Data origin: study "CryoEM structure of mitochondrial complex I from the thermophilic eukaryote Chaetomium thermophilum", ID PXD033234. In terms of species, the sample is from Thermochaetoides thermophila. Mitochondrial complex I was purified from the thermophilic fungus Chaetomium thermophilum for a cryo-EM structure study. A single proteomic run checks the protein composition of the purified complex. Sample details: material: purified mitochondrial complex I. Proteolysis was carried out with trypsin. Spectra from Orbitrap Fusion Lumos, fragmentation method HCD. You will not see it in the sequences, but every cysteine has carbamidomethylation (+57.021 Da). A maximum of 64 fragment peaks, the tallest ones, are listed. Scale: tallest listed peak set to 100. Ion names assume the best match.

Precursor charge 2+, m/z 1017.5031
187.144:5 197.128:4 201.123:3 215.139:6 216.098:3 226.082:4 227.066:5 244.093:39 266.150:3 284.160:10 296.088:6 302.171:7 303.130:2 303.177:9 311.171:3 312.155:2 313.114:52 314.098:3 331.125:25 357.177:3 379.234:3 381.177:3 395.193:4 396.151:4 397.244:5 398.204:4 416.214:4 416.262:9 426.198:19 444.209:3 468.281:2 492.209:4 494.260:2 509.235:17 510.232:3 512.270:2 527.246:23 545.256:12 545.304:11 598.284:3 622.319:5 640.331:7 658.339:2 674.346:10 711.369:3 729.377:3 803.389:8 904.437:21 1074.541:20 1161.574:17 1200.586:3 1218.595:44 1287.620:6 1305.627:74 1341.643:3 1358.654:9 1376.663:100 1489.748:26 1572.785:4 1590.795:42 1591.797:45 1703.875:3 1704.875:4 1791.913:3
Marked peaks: 303.177: y2 +QR, 416.262: y3 +I, 545.304: y4 +E, 674.346: y5 +E, 803.389: y6 +E, 904.437: y7 +T, 1074.541: y9 +GL, 1161.574: y10 +S, 1218.595: y11 +G, 1305.627: y12 +S, 1376.663: y13 +A, 1489.748: y14 +I, 1590.795: y15 +T, 1703.875: y16 +I, 244.093: b2 +DQ, 331.125: b3 +S, 444.209: b4 +I, 545.256: b5 +T, 658.339: b6 +I, 729.377: b7 +A, 1200.586: y11-H2O, 1287.620: y12-H2O, 1358.654: y13-H2O, 1572.785: y15-H2O, 226.082: b2-H2O, 227.066: b2-NH3, 313.114: b3-H2O, 314.098: b3-NH3, 426.198: b4-H2O, 527.246: b5-H2O, 640.331: b6-H2O, 711.369: b7-H2O, 216.098: a2, 303.130: a3, 416.214: a4, 187.144: IT-CO internal, 197.128: IT-H2O internal, 201.123: SI internal, 215.139: IT internal, 284.160: SIT-H2O internal, 302.171: SIT internal, 1591.797: y15 13C, 1704.875: y16 13C
Suggested sequence: DQSITIASGSGLTEEEIQR
P(correct): 99%
Monoisotopic mass: 2032.9913 Da
Mass error: +0.2 ppm
Explained intensity: 89%
Bond coverage: 15 of 18
Order not fixed by the main ion series: D1-Q2, G11-L12, Q18-R19